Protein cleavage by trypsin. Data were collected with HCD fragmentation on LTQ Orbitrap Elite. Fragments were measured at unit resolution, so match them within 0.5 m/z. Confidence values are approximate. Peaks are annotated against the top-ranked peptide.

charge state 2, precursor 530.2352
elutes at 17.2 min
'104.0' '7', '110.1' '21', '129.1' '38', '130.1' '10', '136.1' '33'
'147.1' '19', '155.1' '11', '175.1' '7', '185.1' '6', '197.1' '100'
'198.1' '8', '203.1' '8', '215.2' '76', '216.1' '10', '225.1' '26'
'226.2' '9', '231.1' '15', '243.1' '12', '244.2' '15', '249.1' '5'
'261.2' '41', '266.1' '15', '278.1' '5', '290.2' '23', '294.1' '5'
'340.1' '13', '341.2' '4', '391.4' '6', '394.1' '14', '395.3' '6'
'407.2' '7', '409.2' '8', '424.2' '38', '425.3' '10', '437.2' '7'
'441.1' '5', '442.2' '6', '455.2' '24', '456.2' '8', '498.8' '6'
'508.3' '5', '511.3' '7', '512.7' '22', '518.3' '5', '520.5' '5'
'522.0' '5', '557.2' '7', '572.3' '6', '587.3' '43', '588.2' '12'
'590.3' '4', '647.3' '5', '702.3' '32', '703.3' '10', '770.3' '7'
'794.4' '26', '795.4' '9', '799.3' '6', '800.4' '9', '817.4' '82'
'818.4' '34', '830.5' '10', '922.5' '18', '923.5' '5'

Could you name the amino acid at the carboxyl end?
It is lysine (K).

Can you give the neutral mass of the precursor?
1058.456 Da, which is the difference m/z − 1.00728 multiplied by 2.

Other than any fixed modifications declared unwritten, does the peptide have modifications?
No, nothing to report.

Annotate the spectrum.
147.1: y1 +K; 261.2: y2 +N; 424.2: y3 +Y; 587.3: y4 +Y; 294.1: y4++; 702.3: y5 +D; 817.4: y6 +D; 409.2: y6++; 243.1: b2 +EI; 129.1: y1-H2O; 244.2: y2-NH3; 407.2: y3-NH3; 225.1: b2-H2O; 340.1: b3-H2O; 455.2: b4-H2O; 215.2: a2; 136.1: imm. Y; 425.3: y3 isotope; 456.2: b4-H2O isotope; 588.2: y4 isotope; 703.3: y5 isotope; 818.4: y6 isotope

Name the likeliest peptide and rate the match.
EIDDYYNK
Match probability: 99%

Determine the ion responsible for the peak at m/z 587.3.
You are looking at y4 at m/z 587.3, which corresponds to the last 4 residues (YYNK), charge 1+.

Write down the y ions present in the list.
y1, y2, y3, y4, y5 and y6.

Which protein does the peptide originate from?
Uncharacterized protein (Ccel_1637, B8I2J5, Ruminiclostridium cellulolyticum), residues 118 to 125.

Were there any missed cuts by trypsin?
None present.